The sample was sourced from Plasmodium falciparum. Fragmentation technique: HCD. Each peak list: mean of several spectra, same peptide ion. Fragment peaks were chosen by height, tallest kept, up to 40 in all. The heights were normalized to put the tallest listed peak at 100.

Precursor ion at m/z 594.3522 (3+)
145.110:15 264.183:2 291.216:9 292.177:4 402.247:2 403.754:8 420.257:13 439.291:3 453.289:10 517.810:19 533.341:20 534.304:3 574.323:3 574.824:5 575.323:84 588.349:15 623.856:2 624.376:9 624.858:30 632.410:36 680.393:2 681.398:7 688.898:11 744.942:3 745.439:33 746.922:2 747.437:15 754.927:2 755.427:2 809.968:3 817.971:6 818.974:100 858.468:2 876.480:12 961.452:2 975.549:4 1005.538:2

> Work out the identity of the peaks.
291.216 y1 +K[iTRAQ4plex] | 420.257 y2 +E | 533.341 y3 +I | 632.410 y4 +V | 747.437 y5 +D | 876.480 y6 +E | 975.549 y7 +V | 624.376 y8++ +K[iTRAQ4plex] | 688.898 y9++ +E | 745.439 y10++ +L | 292.177 b1 +[iTRAQ4plex]-F | 534.304 b3 +LE | 403.754 b4++ +K[iTRAQ4plex] | 453.289 b5++ +V | 517.810 b6++ +E | 575.323 b7++ +D | 624.858 b8++ +V | 681.398 b9++ +I | 402.247 y2-H2O | 858.468 y6-H2O | 264.183 a1 | 588.349 precursor-H2O+++ | 145.110 intact tag

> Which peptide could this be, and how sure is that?
[iTRAQ4plex]-FLEK[iTRAQ4plex]VEDVIEK[iTRAQ4plex]
Conf.: high
Alternatives: none